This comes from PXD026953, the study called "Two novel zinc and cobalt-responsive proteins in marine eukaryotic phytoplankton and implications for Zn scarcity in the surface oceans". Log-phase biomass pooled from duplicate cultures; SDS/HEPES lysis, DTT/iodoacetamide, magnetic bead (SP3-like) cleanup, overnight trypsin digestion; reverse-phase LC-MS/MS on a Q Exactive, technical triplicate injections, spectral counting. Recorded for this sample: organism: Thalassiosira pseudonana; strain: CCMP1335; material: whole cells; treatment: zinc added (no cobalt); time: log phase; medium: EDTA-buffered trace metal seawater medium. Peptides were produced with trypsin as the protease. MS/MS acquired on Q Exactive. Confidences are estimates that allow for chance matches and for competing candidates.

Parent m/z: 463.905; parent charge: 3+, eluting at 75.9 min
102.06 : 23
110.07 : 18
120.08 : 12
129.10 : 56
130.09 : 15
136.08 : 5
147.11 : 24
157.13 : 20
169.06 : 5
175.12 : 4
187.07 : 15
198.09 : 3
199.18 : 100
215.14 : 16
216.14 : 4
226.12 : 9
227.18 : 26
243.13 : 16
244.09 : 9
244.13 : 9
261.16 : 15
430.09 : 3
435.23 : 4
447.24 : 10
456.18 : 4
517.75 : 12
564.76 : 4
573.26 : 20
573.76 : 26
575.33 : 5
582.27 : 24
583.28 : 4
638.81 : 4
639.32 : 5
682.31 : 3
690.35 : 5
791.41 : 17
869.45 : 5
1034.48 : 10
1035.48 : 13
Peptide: LLEGGETDKWNK (confidence 0.99)
Chemical formula: C61H96N16O21; Calculated mass: 1388.6936 Da; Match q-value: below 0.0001; Observed mass: 1388.693 Da; Residues whose order the peaks leave open: G4-E6
Identified fragments: Imm-E = 102.06, y1-H2O = 129.10, y1-NH3 = 130.09, y1 = 147.11, int EG-H2O = 169.06, int EG = 187.07, a2 = 199.18, int LE-CO = 215.14, b2 = 227.18, int LE = 243.13, int EGG = 244.09, y2-NH3 = 244.13, y2 = 261.16, y3 = 447.24, y9 2+ = 517.75, y10-H2O 2+ = 573.26, y10-NH3 2+ = 573.76, y4 = 575.33, y10 2+ = 582.27, y11 2+ = 638.81, y5 = 690.35, y6 = 791.41, y9 = 1034.48, y9 iso1 = 1035.48